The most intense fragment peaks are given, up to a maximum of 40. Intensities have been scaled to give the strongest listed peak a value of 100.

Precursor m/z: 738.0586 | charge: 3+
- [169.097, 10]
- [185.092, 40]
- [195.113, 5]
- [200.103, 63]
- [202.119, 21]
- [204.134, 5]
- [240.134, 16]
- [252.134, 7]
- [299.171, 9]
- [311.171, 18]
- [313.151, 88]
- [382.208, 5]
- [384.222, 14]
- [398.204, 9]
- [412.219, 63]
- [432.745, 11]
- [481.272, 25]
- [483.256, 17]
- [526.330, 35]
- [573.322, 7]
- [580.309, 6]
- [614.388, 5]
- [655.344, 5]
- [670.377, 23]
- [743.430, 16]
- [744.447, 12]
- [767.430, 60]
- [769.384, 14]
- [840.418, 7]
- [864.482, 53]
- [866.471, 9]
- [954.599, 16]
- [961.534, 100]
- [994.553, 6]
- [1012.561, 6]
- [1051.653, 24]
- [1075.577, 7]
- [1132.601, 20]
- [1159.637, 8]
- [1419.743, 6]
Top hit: (ac)-AAQVAPAAASSLGNPPPPPSELK [0.99]
Mods: acetylation on the N-terminus
Formula: C98H158N26O32
Theoretical neutral mass: 2211.1535 Da
Intensity explained: 78%
Bond coverage: 13 of 22
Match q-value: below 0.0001
Source protein: AT-rich interactive domain-containing protein 1A (Arid1a, A2BH40)
Position in protein: 2-24
Order not fixed by the main ion series: A1-A2, S10-L12, P19-K23
Peak identities:
- [169.097, 10] [internal-AP]
- [185.092, 40] [b2]
- [195.113, 5] [internal-PP]
- [200.103, 63] [internal-AQ]
- [202.119, 21] [unassigned]
- [204.134, 5] [unassigned]
- [240.134, 16] [internal-APA]
- [252.134, 7] [unassigned]
- [299.171, 9] [internal-AQV]
- [311.171, 18] [internal-APAA]
- [313.151, 88] [b3]
- [382.208, 5] [internal-LGNP]
- [384.222, 14] [y7 2+]
- [398.204, 9] [internal-PAAAS]
- [412.219, 63] [b4]
- [432.745, 11] [y8 2+]
- [481.272, 25] [y9 2+]
- [483.256, 17] [b5]
- [526.330, 35] [unassigned]
- [573.322, 7] [y5]
- [580.309, 6] [b6]
- [614.388, 5] [unassigned]
- [655.344, 5] [unassigned]
- [670.377, 23] [y6]
- [743.430, 16] [unassigned]
- [744.447, 12] [unassigned]
- [767.430, 60] [y7]
- [769.384, 14] [unassigned]
- [840.418, 7] [unassigned]
- [864.482, 53] [y8]
- [866.471, 9] [unassigned]
- [954.599, 16] [unassigned]
- [961.534, 100] [y9]
- [994.553, 6] [unassigned]
- [1012.561, 6] [unassigned]
- [1051.653, 24] [unassigned]
- [1075.577, 7] [y10]
- [1132.601, 20] [y11]
- [1159.637, 8] [unassigned]
- [1419.743, 6] [y14]

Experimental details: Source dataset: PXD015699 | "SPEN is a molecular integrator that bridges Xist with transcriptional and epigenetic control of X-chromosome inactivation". Organism of origin: Mus musculus. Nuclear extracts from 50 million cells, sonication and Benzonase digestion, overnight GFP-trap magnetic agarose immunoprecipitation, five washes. The sample: material: nuclear extract; extract: GFP-trap immunoprecipitate. Digestion was done with trypsin. Setup: Q Exactive HF-X, HCD.